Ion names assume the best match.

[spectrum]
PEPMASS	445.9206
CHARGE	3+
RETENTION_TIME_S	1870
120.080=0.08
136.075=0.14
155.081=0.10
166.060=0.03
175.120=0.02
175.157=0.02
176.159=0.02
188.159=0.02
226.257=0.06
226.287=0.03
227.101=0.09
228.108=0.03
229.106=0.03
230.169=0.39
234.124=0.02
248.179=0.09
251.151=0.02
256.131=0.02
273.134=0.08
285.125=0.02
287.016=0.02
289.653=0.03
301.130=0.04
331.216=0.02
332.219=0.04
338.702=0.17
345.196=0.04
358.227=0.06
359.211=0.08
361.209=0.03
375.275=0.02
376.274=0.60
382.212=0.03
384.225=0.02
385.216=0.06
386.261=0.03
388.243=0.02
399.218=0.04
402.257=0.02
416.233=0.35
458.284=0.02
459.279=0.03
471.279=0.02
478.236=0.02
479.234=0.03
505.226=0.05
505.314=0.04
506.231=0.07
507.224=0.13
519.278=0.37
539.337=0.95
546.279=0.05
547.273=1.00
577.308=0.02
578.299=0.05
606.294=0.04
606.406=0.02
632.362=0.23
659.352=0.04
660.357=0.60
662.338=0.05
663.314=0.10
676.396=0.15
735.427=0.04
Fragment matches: 376.274 y1 +K(tmt) | 539.337 y2 +Y | 676.396 y3 +H | 338.702 y3++ | 359.211 b1 +(tmt)-E | 416.233 b2 +G | 547.273 b3 +M | 660.357 b4 +L | 331.216 a1 | 519.278 a3 | 632.362 a4 | 251.151 internal LH | 273.134 internal HY-CO | 301.130 internal HY | 136.075 immonium Y | 230.169 whole tag
Best match: (tmt)-EGMLHYK(tmt) (near certain)
Elemental formula: C55[13C]8H100N12[15N]2O15S
Theoretical neutral mass: 1334.7422 Da
Mass error: -1.7 ppm
Share of listed intensity explained: 72%
Neutral mass: 1334.740 Da
Residues whose order the peaks leave open: none

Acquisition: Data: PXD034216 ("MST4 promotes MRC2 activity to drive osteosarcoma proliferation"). Taxonomy: Homo sapiens. The sample: strain: SaOS-2; material: osteosarcoma cells; tmt mix: MST4 overexpression and empty vector control, three replicates each. The digest was prepared with trypsin. How were the spectra acquired? On Orbitrap Fusion, using HCD.